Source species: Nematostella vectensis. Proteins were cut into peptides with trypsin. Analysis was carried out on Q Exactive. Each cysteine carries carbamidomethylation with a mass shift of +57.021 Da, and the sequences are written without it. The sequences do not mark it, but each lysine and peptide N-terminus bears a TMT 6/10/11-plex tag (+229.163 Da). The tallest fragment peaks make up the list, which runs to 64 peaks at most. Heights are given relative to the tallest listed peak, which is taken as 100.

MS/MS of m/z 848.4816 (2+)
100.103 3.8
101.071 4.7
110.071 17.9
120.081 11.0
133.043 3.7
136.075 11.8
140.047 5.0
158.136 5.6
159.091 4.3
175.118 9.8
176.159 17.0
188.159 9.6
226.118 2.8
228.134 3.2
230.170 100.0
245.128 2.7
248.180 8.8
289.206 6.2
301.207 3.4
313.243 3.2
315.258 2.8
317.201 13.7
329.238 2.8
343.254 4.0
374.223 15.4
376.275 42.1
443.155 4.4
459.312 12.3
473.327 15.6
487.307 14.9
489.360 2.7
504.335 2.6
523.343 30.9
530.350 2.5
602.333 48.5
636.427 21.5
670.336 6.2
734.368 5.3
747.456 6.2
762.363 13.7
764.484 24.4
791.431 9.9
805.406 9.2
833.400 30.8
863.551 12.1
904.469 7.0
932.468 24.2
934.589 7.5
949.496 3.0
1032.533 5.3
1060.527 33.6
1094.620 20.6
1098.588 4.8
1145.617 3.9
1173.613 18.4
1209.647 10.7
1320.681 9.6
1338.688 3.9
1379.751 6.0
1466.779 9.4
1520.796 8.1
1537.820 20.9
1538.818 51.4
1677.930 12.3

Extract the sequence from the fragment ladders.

Precursor m/z 848.4816 at 2+ works out to 1694.949 Da neutral mass.

y series, read from the C-terminus, beginning at water plus a proton (19.018):
y1 376.275: +357.257 = K(+229.16)
y2 523.343: +147.068 = F
y3 636.427: +113.084 = L/I
y4 764.484: +128.057 = Q
y5 863.551: +99.067 = V
y6 934.589: +71.038 = A
y7 1094.620: +160.031 = C(+57.02)
y8 1209.647: +115.027 = D
y10 1379.751: +170.104 = a gap that could be A + V, or G + L/I
Last y ion to whole peptide (MH+): 316.20 = S with the terminal +229.16

b ions: N-terminus first, starting mass one proton (1.007):
b1 317.201: +316.194 = S with the terminal +229.16
b2 374.223: +57.022 = G
b3 487.307: +113.084 = L/I
b4 602.333: +115.026 = D
b5 762.363: +160.030 = C(+57.02)
b6 833.400: +71.037 = A
b7 932.468: +99.068 = V
b8 1060.527: +128.059 = Q
b9 1173.613: +113.086 = L/I
b10 1320.681: +147.068 = F
Difference between MH+ less water and the last b ion: 357.26 = K(+229.16)

It matches SGIDCAVQLFK, which is 1694.943 Da by calculation. Telling L from I takes more than these masses.

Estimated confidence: 0.99
Peak assignments: 376.275 y1, 523.343 y2, 636.427 y3, 764.484 y4, 863.551 y5, 934.589 y6, 1094.620 y7, 1209.647 y8, 1379.751 y10, 317.201 b1, 374.223 b2, 487.307 b3, 602.333 b4, 762.363 b5, 833.400 b6, 932.468 b7, 1060.527 b8, 1173.613 b9, 1320.681 b10, 747.456 y4-NH3, 289.206 a1, 459.312 a3, 734.368 a5, 805.406 a6, 904.469 a7, 1032.533 a8, 1145.617 a9, 228.134 internal VQ, 101.071 Q immonium, 120.081 F immonium, 133.043 C(cam) immonium, 230.170 whole tag